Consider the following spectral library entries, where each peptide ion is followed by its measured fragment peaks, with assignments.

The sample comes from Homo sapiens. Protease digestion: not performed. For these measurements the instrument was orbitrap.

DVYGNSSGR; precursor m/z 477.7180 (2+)
[70.066,162]
[72.082,89] "Imm-V"
[74.061,20]
[84.045,12]
[84.081,12]
[86.097,27]
[88.040,38] "a1"
[102.056,16]
[110.072,22]
[112.087,17] "Imm-R-NH3"
[116.071,13]
[120.081,11]
[127.087,32]
[129.102,21]
[136.076,572] "Imm-Y"
[141.103,32]
[142.086,39]
[155.082,12]
[169.098,65]
[173.093,60]
[175.120,58] "y1"
[183.077,20]
[187.108,906] "a2"
[188.071,15]
[193.097,27] "int(YG-CO)"
[197.129,11]
[201.087,65]
[205.097,11]
[215.103,197] "b2"
[215.137,17]
[221.093,74] "int(YG)"
[226.120,16]
[232.141,22] "y2"
[235.145,16]
[289.163,12]
[302.146,13] "y3-NH3"
[315.178,18]
[319.173,51] "y3"
[331.071,28]
[333.145,12]
[335.137,22] "int(YGN)"
[342.188,16]
[348.156,13]
[361.666,16] "y7-H2O^2"
[378.167,14] "b3"
[389.177,11] "y4-NH3"
[406.204,122] "y4"
[417.224,45]
[488.259,54]
[503.221,35] "y5-NH3"
[520.248,193] "y5"
[559.264,17] "y6-H2O"
[560.246,94] "y6-NH3"
[577.269,737] "y6"
[585.312,423]
[682.364,812]
[722.326,20] "y7-H2O"
[723.308,118]
[740.333,1000] "y7"
[744.411,32]
[753.398,14]
[849.383,41]
[987.537,28]
[1187.637,53]
Confidence: confident, 99%

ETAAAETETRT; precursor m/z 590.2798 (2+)
[102.056,43] "a1"
[115.087,64] "int(AA-CO)"
[129.103,22]
[138.055,112]
[140.071,97]
[143.082,105] "int(AA)"
[158.081,57]
[161.092,45]
[168.066,80]
[173.092,55] "int(TA)"
[175.119,37]
[185.092,120]
[189.088,30]
[195.077,53]
[201.088,81] "int(AE)"
[203.103,124] "a2"
[213.087,234] "b2-H2O"
[214.119,24] "int(AAA)"
[231.098,118] "b2"
[238.119,172]
[244.130,34] "int(TAA)"
[266.114,191]
[272.124,30] "int(AAE)"
[276.167,50] "y2"
[284.125,407] "b3-H2O"
[302.135,148] "b3"
[310.140,22]
[315.166,15] "int(TAAA)"
[327.165,147]
[337.150,23]
[355.162,362] "b4-H2O"
[373.171,58] "b4"
[377.215,215] "y3"
[426.199,106] "b5-H2O"
[444.209,16] "b5"
[467.308,55]
[468.232,18]
[488.247,29] "y4-H2O"
[506.257,155] "y4"
[555.241,17] "b6-H2O"
[568.955,52]
[569.293,56]
[572.276,25]
[607.305,552] "y5"
[617.289,15]
[675.378,64]
[688.328,22]
[706.333,16]
[718.335,150] "y6-H2O"
[736.348,764] "y6"
[759.352,15]
[771.367,26]
[789.373,86] "y7-H2O"
[807.385,1000] "y7"
[838.410,37]
[863.458,72]
[878.422,562] "y8"
[949.458,534] "y9"
[1050.486,16]
[1177.588,38]
[1180.584,23]
[1304.709,319]
[1322.703,55]
[1402.689,154]
Confidence: confident, 99%

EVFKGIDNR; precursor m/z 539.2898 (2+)
[84.081,105] "Imm-K-NH3"
[86.097,50] "Imm-L/I"
[88.040,13] "Imm-D"
[102.056,22] "a1"
[110.072,13]
[112.087,27] "Imm-R-NH3"
[120.081,275] "Imm-F"
[129.066,11]
[129.103,666]
[130.086,11]
[147.113,25]
[156.102,12]
[158.093,16] "y1-NH3"
[173.128,12]
[175.120,105] "y1"
[183.113,93]
[185.093,11]
[201.123,433] "a2"
[202.083,24]
[211.109,54] "b2-H2O"
[217.189,50]
[219.149,13]
[229.119,249] "b2"
[231.150,30]
[272.136,81] "y2-NH3"
[276.171,256] "int(FK)"
[289.162,711] "y2"
[304.024,11]
[343.184,30] "y6-NH3^2"
[376.190,11] "b3"
[404.190,66] "y3"
[414.235,41] "int(KGID)"
[489.777,10]
[517.275,55] "y4"
[521.771,14]
[543.292,45] "b5-H2O"
[557.267,33] "y5-NH3"
[561.304,59] "b5"
[574.295,1000] "y5"
[646.388,16]
[656.365,13]
[674.387,14] "b6"
[685.355,10]
[701.416,26]
[702.394,612] "y6"
[717.421,17]
[771.402,73] "b7-H2O"
[789.418,89] "b7"
[830.480,11]
[832.437,17] "y7-NH3"
[849.456,759] "y7"
[875.483,11]
[948.527,87] "y8"
[1059.560,528]
[1077.567,565] "prec"
Confidence: confident, 99%